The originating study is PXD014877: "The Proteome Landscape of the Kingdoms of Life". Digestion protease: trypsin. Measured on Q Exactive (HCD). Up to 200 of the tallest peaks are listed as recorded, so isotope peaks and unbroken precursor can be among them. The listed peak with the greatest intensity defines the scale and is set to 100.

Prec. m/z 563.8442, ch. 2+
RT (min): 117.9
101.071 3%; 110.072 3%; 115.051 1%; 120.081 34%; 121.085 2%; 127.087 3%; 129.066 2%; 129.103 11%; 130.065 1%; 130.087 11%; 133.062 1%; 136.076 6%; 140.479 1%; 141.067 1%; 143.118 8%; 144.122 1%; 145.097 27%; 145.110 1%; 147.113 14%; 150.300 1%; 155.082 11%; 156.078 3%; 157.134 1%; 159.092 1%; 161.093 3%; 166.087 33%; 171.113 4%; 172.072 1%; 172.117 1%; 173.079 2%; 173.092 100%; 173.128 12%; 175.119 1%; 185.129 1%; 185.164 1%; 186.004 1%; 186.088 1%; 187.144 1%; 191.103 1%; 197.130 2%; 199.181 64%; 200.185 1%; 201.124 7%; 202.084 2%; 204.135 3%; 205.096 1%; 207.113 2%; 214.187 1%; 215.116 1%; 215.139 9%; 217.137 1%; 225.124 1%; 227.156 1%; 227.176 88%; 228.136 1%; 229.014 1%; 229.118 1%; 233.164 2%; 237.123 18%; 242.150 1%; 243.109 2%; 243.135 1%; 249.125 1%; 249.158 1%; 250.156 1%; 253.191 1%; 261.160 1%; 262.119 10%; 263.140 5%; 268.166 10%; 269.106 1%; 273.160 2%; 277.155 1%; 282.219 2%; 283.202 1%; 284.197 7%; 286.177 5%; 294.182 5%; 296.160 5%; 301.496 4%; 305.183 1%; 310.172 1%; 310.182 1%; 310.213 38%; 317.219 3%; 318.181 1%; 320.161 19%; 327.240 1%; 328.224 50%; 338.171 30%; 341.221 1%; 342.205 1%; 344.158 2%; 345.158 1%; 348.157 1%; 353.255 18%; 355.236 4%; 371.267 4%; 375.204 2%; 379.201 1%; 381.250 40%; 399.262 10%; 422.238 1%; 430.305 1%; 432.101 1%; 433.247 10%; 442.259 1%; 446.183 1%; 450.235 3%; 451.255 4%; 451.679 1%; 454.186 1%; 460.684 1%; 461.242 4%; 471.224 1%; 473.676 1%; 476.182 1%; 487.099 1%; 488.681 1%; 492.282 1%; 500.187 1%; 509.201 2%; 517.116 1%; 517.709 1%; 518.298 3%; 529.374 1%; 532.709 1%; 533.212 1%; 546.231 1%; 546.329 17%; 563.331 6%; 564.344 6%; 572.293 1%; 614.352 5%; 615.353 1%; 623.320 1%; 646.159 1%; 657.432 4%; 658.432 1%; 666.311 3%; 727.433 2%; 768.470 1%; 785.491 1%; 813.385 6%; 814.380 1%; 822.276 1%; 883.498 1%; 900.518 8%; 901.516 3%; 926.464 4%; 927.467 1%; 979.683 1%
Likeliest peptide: LLDQGAVLLGK
Match probability: 99%
Formula: C51H91N13O15
Intensity explained: 25%
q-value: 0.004
From protein: Glutamyl-tRNA(Gln) amidotransferase subunit A, mitochondrial (QRSL1, A0A8V0YK32)
Protein's organism: Gallus gallus
Precursor neutral mass: 1125.674 Da
Identified fragments: 101.071 = imm Q | 129.103 = y1-H2O+ | 130.087 = y1-NH3+ | 147.113 = y1+ | 199.181 = a2+ | 200.185 = a2+ isotope | 204.135 = y2+ | 227.176 = b2+ | 228.136 = internal GAV | 284.197 = internal AVL | 317.219 = y3+ | 341.221 = internal GAVL | 342.205 = b3+ | 430.305 = y4+ | 529.374 = y5+ | 657.432 = y7+ | 658.432 = y7+ isotope | 768.470 = y8-NH3+ | 785.491 = y8+ | 883.498 = y9-NH3+ | 900.518 = y9+ | 901.516 = y9+ isotope